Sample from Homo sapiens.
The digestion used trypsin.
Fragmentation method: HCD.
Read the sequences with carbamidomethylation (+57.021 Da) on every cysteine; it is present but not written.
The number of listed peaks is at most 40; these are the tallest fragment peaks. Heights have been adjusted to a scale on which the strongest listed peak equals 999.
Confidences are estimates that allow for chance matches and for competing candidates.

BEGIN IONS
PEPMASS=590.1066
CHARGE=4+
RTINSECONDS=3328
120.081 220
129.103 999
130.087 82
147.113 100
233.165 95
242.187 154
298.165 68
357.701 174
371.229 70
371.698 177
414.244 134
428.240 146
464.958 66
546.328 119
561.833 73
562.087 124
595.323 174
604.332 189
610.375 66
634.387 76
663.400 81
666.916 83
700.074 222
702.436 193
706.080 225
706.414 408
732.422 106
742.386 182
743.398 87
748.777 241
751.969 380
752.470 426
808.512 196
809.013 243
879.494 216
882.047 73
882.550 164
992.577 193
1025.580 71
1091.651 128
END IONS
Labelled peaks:
120.081 Imm-F
129.103 y1-H2O+
130.087 y1-NH3+
147.113 y1+
242.187 b2+
298.165 b5++
371.229 b3+
371.698 b6++
428.240 b7++
546.328 y9++
561.833 y19++++
562.087 y19++++ M+1
595.323 b5+
604.332 y5+
610.375 y10++
666.916 y11++
702.436 y12++
706.080 y18+++
706.414 y18+++ M+1
732.422 y6+
742.386 b6+
748.777 y19+++
751.969 y13++
752.470 y13++ M+1
808.512 y14++
809.013 y14++ M+1
879.494 y7+
882.047 y15++
992.577 y8+
1025.580 b9+
1091.651 y9+
Candidates:
  LKESHFIVALKVLFKSQIEK	99%
Mods: none
Error: +3.8 ppm
Stretches of unproven order: S4-H5, S16-E19